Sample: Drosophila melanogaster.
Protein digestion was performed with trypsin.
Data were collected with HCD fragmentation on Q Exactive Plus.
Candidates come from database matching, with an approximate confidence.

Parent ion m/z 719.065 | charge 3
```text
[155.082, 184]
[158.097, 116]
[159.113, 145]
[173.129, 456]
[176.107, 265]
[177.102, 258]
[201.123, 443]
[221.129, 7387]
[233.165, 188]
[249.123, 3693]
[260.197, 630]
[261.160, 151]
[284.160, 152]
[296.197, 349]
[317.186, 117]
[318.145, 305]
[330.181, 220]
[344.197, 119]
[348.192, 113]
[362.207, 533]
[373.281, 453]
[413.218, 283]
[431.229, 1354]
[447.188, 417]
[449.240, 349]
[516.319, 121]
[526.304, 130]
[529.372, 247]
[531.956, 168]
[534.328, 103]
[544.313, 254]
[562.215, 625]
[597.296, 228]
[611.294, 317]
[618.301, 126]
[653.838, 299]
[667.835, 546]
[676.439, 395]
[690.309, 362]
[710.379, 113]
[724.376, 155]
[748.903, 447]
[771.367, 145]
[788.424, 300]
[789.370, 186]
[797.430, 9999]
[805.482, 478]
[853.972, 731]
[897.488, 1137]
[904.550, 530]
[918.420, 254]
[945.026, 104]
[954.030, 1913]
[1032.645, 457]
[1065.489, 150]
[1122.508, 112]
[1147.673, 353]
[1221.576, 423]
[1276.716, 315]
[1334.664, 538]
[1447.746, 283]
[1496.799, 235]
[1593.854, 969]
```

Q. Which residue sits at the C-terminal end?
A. K (lysine).

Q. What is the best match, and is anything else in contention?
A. TFLSIPGYEDKVEFGVLIK (prob. 0.90)

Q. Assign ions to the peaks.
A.
mz,ion
797.430,y14 2+
221.129,a2
249.123,b2
954.030,y17 2+
431.229,b4-H2O
897.488,y16 2+
1593.854,y14
853.972,y15 2+
260.197,y2
562.215,int PGYED
362.207,b3
904.550,y8
805.482,y7
1032.645,y9
173.129,int LS-CO
373.281,y3
748.903,y13 2+
201.123,int LS
447.188,int PGYE
676.439,y6
690.309,int PGYEDK
1147.673,y10
449.240,b4
1276.716,y11
318.145,int PGY
788.424,y14-H2O 2+
544.313,b5-H2O
529.372,y5
1496.799,y13
330.181,int FLS-H2O
233.165,int FL-CO
155.082,int PG
261.160,int FL
344.197,b3-H2O
348.192,int FLS
945.026,y17-H2O 2+